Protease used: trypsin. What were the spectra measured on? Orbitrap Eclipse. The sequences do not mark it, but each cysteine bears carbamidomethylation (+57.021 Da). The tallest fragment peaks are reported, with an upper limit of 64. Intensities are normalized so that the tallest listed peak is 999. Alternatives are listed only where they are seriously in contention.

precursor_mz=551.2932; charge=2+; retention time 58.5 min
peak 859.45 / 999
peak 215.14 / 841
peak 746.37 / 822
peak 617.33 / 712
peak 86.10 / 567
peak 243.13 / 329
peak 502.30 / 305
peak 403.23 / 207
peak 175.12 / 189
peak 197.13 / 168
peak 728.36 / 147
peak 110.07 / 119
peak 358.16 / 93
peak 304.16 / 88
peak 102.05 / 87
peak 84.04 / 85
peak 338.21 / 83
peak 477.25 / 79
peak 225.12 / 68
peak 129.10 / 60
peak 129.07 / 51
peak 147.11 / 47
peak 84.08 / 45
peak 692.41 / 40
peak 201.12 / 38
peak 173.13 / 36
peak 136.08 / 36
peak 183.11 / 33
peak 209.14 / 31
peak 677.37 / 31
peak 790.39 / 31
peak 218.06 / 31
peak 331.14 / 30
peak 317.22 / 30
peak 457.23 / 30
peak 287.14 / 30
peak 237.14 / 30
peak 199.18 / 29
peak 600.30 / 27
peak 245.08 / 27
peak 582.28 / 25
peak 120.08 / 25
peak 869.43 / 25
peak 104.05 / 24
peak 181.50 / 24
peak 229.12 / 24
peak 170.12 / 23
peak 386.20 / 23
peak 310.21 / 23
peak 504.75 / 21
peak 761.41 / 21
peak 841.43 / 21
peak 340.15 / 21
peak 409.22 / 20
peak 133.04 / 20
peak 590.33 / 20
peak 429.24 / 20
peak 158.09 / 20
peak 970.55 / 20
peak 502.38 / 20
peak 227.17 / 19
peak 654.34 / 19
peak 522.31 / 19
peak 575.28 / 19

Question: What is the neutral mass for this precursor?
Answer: 1100.572 Da, calculated as (m/z − 1.00728) × 2.

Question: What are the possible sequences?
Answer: EILEDVVER (secure, 99%)

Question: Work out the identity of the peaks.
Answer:
84.04 → imm E-H2O
86.10 → imm L/I
102.05 → a1
158.09 → y1-NH3
175.12 → y1
199.18 → int(IL-CO)
201.12 → int(VE-CO)
215.14 → a2
225.12 → b2-H2O
227.17 → int(IL)
229.12 → int(VE)
243.13 → b2
245.08 → int(ED)
287.14 → y2-NH3
304.16 → y2
338.21 → b3-H2O
340.15 → int(LED-H2O)
358.16 → int(LED)
386.20 → y3-NH3
403.23 → y3
457.23 → int(LEDV)
502.30 → y4
582.28 → b5-H2O
600.30 → y5-NH3
617.33 → y5
728.36 → y6-H2O
746.37 → y6
859.45 → y7

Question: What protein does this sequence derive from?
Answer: Splicesome-associated protein, putative (TGME49_221950, A0A125YUB5), residues 375 to 383.

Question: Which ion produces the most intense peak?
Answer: The ion observed at m/z 859.45 is y7. It represents the last 7 residues (LEDVVER), charge 1+.

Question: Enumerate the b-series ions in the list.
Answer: b2.